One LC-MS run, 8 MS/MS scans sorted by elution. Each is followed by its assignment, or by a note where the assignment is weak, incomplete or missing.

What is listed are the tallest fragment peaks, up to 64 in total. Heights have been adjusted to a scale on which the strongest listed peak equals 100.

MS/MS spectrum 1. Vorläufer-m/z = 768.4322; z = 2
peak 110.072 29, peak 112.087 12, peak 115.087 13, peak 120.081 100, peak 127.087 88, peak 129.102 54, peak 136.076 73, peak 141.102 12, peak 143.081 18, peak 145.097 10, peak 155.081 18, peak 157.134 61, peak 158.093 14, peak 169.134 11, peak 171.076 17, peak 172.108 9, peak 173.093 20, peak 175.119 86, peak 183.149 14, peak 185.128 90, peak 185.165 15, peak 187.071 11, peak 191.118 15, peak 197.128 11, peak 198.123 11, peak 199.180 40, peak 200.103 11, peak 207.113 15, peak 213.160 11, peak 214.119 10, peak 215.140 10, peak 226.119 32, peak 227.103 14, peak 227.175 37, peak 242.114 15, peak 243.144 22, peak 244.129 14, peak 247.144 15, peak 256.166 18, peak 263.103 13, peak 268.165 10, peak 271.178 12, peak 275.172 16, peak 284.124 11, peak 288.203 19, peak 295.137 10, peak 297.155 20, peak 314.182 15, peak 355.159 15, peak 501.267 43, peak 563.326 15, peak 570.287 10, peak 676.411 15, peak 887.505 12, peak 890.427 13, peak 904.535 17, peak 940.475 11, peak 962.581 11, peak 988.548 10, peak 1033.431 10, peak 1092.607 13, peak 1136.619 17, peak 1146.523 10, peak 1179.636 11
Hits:
  IAATSSTGK[Carbamyl]LQFLR [0.90]
Modifications: carbamylation on K9 | Chemical formula: C67H114N20O21 | Theoretical neutral mass: 1534.8467 Da | Error: +2.0 ppm | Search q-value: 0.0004
Matched peaks:
* 112.087 = imm R-NH3
* 120.081 = imm F
* 157.134 = a_2
* 158.093 = y_1-NH3
* 175.119 = y_1
* 185.128 = b_2
* 226.119 = internal AAT-H2O
* 244.129 = internal AAT
* 256.166 = b_3
* 271.178 = y_2-NH3
* 288.203 = y_2
* 563.326 = y_4
* 676.411 = y_5
* 887.505 = y_7-NH3
* 904.535 = y_7
* 988.548 = y_8-NH3
* 1092.607 = y_9
* 1179.636 = y_10

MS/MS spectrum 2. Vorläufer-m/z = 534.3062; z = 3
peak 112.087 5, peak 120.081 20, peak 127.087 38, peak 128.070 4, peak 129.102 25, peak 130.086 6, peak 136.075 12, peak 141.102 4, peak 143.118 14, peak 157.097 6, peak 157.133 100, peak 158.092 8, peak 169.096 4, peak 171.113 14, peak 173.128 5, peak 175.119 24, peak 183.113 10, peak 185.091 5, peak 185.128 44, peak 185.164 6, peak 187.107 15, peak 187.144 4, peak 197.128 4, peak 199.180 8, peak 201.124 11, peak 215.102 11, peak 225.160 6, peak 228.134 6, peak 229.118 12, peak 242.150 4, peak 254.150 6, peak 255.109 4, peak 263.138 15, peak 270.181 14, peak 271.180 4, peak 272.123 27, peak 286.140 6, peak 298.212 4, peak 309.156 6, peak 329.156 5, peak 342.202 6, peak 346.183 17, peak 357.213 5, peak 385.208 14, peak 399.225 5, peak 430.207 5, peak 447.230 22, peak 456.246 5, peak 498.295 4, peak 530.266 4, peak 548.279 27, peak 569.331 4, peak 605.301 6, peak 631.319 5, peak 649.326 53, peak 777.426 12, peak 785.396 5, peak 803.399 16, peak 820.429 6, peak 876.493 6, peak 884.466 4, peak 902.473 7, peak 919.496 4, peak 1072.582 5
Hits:
  ALLDVGLVK[Carbamyl]TTTGNR [0.90]
Modifications: carbamylation on K9 | Chemical formula: C68H121N21O23 | Theoretical neutral mass: 1599.8944 Da | Error: +1.5 ppm
Matched peaks:
* 112.087 = imm R-NH3
* 129.102 = internal VG-CO
* 143.118 = internal GL-CO
* 157.097 = internal VG
* 157.133 = a_2
* 158.092 = y_1-NH3
* 171.113 = internal GL
* 175.119 = y_1
* 185.128 = b_2
* 187.107 = internal DV-CO
* 201.124 = internal LD-CO
* 215.102 = internal DV
* 229.118 = internal LD
* 270.181 = internal VGL
* 272.123 = internal DVG
* 298.212 = b_3
* 329.156 = y_3-NH3
* 342.202 = internal LLD
* 346.183 = y_3
* 385.208 = internal LDVG
* 430.207 = y_4-NH3
* 447.230 = y_4
* 530.266 = y_5-H2O
* 548.279 = y_5
* 569.331 = b_6
* 631.319 = y_6-H2O
* 649.326 = y_6
* 803.399 = y_7-NH3
* 820.429 = y_7
* 902.473 = y_8-NH3
* 919.496 = y_8
* 1072.582 = y_10-NH3

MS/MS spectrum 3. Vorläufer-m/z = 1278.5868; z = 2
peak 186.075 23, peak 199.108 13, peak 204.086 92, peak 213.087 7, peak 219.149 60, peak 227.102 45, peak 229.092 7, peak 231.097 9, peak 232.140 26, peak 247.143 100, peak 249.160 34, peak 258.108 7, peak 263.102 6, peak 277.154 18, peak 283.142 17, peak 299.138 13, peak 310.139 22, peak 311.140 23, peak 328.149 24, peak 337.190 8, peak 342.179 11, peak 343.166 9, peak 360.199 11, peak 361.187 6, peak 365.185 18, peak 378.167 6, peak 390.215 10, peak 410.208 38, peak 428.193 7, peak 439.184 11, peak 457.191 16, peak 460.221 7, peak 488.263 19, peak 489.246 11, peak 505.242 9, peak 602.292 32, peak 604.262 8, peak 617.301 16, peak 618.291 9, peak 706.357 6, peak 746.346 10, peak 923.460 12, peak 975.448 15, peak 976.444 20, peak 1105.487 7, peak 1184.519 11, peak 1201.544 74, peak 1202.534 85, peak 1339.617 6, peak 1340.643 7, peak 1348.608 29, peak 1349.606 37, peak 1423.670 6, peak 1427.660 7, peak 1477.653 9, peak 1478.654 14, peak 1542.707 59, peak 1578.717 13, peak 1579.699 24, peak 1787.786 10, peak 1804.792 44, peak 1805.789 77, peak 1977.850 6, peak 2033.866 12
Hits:
  VFYLGGNPETEFPETQ[Deamidated]EEQQGR [0.75]
  VFYLGGNPETEFPETQEEQQGR as its M+1 isotope [0.10]
The 1 Da shift has two readings: isotope or deamidation.
Matched peaks under the best match:
* 199.108 = internal PE-CO
* 213.087 = internal ET-H2O
* 219.149 = a_2
* 227.102 = internal PE
* 229.092 = internal GGN
* 231.097 = internal ET
* 232.140 = y_2
* 247.143 = b_2
* 249.160 = internal YL-CO
* 258.108 = internal EQ
* 277.154 = internal YL
* 310.139 = internal PET-H2O
* 311.140 = internal FY
* 328.149 = internal PET
* 342.179 = internal LGGN
* 343.166 = y_3-NH3
* 360.199 = y_3
* 378.167 = internal TEF
* 410.208 = b_3
* 488.263 = y_4
* 604.262 = internal PETEF
* 617.301 = y_5
* 746.346 = y_6
* 976.444 = y_8
* 1105.487 = y_9
* 1184.519 = y_10-H2O
* 1202.534 = y_10
* 1349.606 = y_11
* 1478.654 = y_12
* 1579.699 = y_13
* 1787.786 = y_15-H2O
* 1805.789 = y_15
* 2033.866 = y_18

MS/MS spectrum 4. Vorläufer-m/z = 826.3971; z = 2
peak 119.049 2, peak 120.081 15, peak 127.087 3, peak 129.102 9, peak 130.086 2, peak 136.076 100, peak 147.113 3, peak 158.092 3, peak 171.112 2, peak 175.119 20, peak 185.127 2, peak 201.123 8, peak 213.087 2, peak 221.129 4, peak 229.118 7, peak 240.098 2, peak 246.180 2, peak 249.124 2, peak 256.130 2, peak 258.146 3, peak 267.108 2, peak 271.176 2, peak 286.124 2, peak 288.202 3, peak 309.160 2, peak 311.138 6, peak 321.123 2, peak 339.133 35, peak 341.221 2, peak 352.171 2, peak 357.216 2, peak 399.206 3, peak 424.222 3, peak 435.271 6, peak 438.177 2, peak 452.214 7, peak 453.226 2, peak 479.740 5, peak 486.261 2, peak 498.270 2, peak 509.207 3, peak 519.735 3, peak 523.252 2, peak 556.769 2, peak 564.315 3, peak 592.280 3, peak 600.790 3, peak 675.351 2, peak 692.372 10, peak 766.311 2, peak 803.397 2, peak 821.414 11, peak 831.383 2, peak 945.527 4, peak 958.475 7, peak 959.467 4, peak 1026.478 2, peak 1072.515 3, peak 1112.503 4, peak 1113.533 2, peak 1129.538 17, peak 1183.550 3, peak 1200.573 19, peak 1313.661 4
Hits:
  [Formyl]-FYLAGNHEQEFLR [0.85]
Modifications: formylation on the N-terminus | Chemical formula: C76H106N20O22 | Theoretical neutral mass: 1650.7791 Da | Error: +0.4 ppm | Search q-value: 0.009
Matched peaks:
* 120.081 = imm F
* 136.076 = imm Y
* 158.092 = y_1-NH3
* 175.119 = y_1
* 185.127 = internal LA
* 267.108 = internal HE
* 271.176 = y_2-NH3
* 288.202 = y_2
* 311.138 = a_2
* 321.123 = b_2-H2O
* 339.133 = b_2
* 424.222 = a_3
* 435.271 = y_3
* 452.214 = b_3
* 479.740 = y_7^2
* 509.207 = internal NHEQ
* 523.252 = b_4
* 564.315 = y_4
* 592.280 = y_10-NH3^2
* 600.790 = y_10^2
* 675.351 = y_5-NH3
* 692.372 = y_5
* 803.397 = y_6-H2O
* 821.414 = y_6
* 831.383 = b_7
* 958.475 = y_7
* 1072.515 = y_8
* 1112.503 = y_9-NH3
* 1129.538 = y_9
* 1183.550 = y_10-NH3
* 1200.573 = y_10
* 1313.661 = y_11

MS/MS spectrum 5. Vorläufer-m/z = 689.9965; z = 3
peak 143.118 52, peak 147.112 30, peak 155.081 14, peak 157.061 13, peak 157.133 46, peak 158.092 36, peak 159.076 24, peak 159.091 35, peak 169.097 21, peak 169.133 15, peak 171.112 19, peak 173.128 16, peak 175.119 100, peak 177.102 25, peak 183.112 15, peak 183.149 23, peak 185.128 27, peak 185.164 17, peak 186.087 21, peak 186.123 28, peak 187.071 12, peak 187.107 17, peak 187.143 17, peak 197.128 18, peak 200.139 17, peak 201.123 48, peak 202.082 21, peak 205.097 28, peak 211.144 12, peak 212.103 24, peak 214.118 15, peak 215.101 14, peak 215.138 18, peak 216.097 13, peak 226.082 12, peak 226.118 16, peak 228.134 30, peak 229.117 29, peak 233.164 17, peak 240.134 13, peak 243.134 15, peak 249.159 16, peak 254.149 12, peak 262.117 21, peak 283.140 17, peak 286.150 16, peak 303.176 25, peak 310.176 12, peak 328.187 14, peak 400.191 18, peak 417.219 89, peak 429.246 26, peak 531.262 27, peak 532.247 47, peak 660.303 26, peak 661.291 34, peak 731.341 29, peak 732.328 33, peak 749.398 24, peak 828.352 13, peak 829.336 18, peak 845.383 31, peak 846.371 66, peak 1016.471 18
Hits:
  ASSNLDLFGFGINAEN[Deamidated]NQR [0.85]
  ASSNLDLFGFGIN[Deamidated]AENNQR [0.10]
These differ only in where the modification sits.
Modifications: deamidation on N16 | Chemical formula: C88H134N26O32 | Theoretical neutral mass: 2066.9657 Da | Error: +0.9 ppm | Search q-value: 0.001
Matched peaks under the best match:
* 158.092 = y_1-NH3
* 159.076 = b_2
* 175.119 = y_1
* 262.117 = internal GFG
* 286.150 = y_2-NH3
* 303.176 = y_2
* 400.191 = y_3-NH3
* 417.219 = y_3
* 532.247 = y_4
* 661.291 = y_5
* 732.328 = y_6
* 828.352 = y_7-H2O
* 829.336 = y_7-NH3
* 846.371 = y_7
* 1016.471 = y_9

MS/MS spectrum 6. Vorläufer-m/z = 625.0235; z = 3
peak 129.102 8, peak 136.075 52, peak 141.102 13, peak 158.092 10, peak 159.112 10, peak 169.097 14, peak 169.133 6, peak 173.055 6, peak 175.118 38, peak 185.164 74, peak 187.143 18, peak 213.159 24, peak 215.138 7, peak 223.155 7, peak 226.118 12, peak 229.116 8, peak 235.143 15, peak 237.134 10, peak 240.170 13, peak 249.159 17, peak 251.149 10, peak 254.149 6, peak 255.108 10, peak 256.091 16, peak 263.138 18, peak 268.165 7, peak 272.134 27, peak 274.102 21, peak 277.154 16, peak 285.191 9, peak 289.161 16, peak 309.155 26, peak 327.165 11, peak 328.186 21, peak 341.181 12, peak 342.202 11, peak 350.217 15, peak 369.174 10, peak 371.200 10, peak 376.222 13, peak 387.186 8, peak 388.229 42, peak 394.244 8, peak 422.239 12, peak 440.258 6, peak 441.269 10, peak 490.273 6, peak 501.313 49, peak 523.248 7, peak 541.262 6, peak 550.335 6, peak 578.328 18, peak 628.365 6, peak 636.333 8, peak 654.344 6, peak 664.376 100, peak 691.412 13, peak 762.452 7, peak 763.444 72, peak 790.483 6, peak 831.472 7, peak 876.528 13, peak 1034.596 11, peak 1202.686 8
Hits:
  GDTIK[Carbamyl]LPAGTIVYLVNR [0.90]
Modifications: carbamylation on K5 | Chemical formula: C84H141N23O25 | Theoretical neutral mass: 1872.0469 Da | Error: +0.9 ppm | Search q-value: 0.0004
Matched peaks:
* 136.075 = imm Y
* 141.102 = internal PA-CO
* 158.092 = y_1-NH3
* 169.097 = internal PA
* 173.055 = b_2
* 175.118 = y_1
* 185.164 = internal IV-CO
* 187.143 = internal TI-CO
* 213.159 = internal IV
* 215.138 = internal TI
* 226.118 = internal PAG
* 235.143 = internal VY-CO
* 249.159 = internal YL-CO
* 256.091 = b_3-H2O
* 263.138 = internal VY
* 272.134 = y_2-NH3
* 274.102 = b_3
* 277.154 = internal YL
* 285.191 = internal IK[Carbamyl]
* 289.161 = y_2
* 327.165 = internal PAGT
* 369.174 = b_4-H2O
* 371.200 = y_3-NH3
* 376.222 = internal IVY
* 387.186 = b_4
* 388.229 = y_3
* 501.313 = y_4
* 541.262 = b_5-NH3
* 654.344 = b_6-NH3
* 664.376 = y_5
* 763.444 = y_6
* 876.528 = y_7
* 1034.596 = y_9
* 1202.686 = y_11

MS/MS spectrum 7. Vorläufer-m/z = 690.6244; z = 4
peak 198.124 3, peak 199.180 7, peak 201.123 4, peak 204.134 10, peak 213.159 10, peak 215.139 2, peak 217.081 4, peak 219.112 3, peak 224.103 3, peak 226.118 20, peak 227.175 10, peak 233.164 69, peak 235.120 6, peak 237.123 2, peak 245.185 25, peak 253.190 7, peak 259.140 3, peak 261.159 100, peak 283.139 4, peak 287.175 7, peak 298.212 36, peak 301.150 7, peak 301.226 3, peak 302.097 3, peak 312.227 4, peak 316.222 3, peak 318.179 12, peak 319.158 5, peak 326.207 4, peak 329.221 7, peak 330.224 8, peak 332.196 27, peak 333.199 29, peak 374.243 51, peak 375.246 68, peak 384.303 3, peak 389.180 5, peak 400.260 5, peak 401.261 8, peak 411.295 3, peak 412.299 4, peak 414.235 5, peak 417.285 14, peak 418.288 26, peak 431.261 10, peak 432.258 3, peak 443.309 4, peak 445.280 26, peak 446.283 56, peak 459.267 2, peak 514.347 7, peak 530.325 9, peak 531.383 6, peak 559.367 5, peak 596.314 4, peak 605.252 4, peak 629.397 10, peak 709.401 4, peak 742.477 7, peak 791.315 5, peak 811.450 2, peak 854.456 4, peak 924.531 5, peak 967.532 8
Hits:
  SK[Carbamyl]PHTLFLPQYTDADFILVVLNGK [0.25]
  [Carbamyl]-SKPHTLFLPQYTDADFILVVLNGK [0.10]
These differ only in where the modification sits.
Matched peaks under the best match:
* 204.134 = y_2
* 259.140 = b_2
* 301.150 = y_3-NH3
* 318.179 = y_3
* 414.235 = y_4-NH3
* 431.261 = y_4
* 530.325 = y_5
* 629.397 = y_6
* 742.477 = y_7
* 854.456 = b_7
* 967.532 = b_8

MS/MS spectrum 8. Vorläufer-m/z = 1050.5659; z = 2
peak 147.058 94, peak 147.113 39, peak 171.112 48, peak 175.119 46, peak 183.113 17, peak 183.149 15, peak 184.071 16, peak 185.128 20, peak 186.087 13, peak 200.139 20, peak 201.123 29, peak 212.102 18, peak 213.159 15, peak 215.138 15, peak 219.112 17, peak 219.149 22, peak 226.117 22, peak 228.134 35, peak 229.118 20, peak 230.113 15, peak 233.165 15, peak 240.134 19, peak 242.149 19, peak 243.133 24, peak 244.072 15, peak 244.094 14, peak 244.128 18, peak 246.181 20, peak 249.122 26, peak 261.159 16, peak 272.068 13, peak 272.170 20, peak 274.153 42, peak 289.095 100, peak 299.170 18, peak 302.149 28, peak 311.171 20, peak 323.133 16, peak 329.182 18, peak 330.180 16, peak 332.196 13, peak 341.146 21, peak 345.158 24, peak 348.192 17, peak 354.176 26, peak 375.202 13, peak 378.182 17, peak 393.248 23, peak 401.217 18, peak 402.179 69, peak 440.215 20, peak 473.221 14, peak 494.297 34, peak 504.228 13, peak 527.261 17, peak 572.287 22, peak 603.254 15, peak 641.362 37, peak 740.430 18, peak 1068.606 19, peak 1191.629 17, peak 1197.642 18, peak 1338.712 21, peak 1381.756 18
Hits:
  AVC[Propionamide]NLFALEGATVVFTFVK [0.70]
Matched peaks:
* 147.113 = y_1
* 171.112 = b_2
* 212.102 = internal GAT-H2O
* 230.113 = internal GAT
* 246.181 = y_2
* 329.182 = internal GATV
* 330.180 = internal VFT-H2O
* 332.196 = internal LFA
* 345.158 = b_3
* 348.192 = internal VFT
* 375.202 = internal NLF
* 393.248 = y_3
* 402.179 = internal C[Propionamide]NL
* 494.297 = y_4
* 572.287 = b_5
* 641.362 = y_5
* 740.430 = y_6
* 1068.606 = y_10
* 1197.642 = y_11
* 1381.756 = y_13

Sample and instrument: Digestion protease: trypsin. MS2 fragmentation method: HCD.